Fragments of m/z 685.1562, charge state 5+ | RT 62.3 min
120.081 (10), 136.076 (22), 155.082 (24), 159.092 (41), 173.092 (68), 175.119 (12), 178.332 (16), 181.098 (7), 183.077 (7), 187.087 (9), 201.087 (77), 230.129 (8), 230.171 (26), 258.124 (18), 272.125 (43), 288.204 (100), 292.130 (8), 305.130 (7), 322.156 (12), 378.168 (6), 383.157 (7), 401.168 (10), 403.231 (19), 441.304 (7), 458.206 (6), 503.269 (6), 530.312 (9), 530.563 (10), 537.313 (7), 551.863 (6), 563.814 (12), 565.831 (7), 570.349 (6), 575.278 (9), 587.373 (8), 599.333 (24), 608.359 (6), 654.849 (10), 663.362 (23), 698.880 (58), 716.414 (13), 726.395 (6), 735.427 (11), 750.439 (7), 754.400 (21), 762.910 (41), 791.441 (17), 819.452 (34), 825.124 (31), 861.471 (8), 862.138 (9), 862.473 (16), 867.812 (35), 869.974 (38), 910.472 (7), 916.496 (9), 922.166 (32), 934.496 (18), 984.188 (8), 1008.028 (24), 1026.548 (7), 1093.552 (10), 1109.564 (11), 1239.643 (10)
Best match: AEAEAWYQTK(tmt)FETLQAQAGK(tmt)HGDDLR, probability 0.99
Formula: C146[13C]8H235N39[15N]2O47 | Theoretical neutral mass: 3420.7468 Da | Matched intensity: 79% | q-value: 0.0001 | Source protein: Keratin, type II cytoskeletal 7 (KRT7, P08729) | Precursor neutral mass: 3420.745 Da | Residues the ladder does not order: A1-E2, G19-H21, G22-D23
Marked peaks: 120.081 immonium F; 136.076 immonium Y; 159.092 immonium W; 173.092 a2; 175.119 y1; 183.077 b2-H2O; 201.087 b2; 230.129 internal AW-CO; 230.171 cleaved tag; 258.124 internal AW; 272.125 b3; 288.204 y2; 292.130 internal YQ; 378.168 internal FET; 383.157 b4-H2O; 401.168 b4; 403.231 y3; 458.206 internal AEAW; 563.814 y8(2+); 575.278 y5; 587.373 internal QTK(tmt); 599.333 y9(2+); 654.849 y10-NH3(2+); 663.362 y10(2+); 698.880 y11(2+); 735.427 internal TK(tmt)FE; 750.439 internal YQTK(tmt); 754.400 y12-NH3(2+); 762.910 y12(2+); 791.441 y17(3+); 819.452 y13(2+); 825.124 y18(3+); 867.812 y19(3+); 869.974 y14(2+); 922.166 y20(3+); 934.496 y15(2+); 984.188 y21(3+); 1008.028 y16(2+)

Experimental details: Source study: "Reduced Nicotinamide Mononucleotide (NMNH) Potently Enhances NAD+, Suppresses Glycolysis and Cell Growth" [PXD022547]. The sample was sourced from Homo sapiens. The peptides come from proteins digested with trypsin. For these measurements the instrument was Orbitrap Fusion Lumos and fragmentation was done by HCD.